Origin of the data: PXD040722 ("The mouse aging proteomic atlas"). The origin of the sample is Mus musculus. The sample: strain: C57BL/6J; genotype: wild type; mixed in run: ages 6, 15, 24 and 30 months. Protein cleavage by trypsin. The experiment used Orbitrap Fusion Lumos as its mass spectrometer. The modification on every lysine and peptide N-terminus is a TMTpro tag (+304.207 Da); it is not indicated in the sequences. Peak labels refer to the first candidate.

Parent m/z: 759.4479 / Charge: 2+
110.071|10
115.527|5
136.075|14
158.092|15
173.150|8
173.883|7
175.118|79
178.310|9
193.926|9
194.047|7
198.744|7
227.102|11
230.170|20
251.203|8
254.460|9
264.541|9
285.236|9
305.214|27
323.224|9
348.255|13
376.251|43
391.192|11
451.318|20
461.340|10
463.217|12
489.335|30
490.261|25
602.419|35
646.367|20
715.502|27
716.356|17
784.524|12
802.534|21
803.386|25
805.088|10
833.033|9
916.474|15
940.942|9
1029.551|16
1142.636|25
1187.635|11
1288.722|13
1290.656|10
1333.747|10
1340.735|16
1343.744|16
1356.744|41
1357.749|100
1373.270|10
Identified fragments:
y1 175.118
b1 376.251
b3 602.419
b2 489.335
whole tag 305.214
b4 715.502
y10 1142.636
y4 490.261
y7 803.386
b5 802.534
y6 716.356
y9 1029.551
y8 916.474
y1-NH3 158.092
a1 348.255
b5-H2O 784.524
y3 391.192
int. PE 227.102
a2 461.340
Putative peptide: ALLLSPEVTDR, 99%
Calculated monoisotopic mass: 1516.8785 Da
Share of listed intensity explained: 50%
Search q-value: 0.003
Protein match: Sodium/calcium exchanger 3 (Slc8a3, S4R2P9)
Measured neutral mass: 1516.881 Da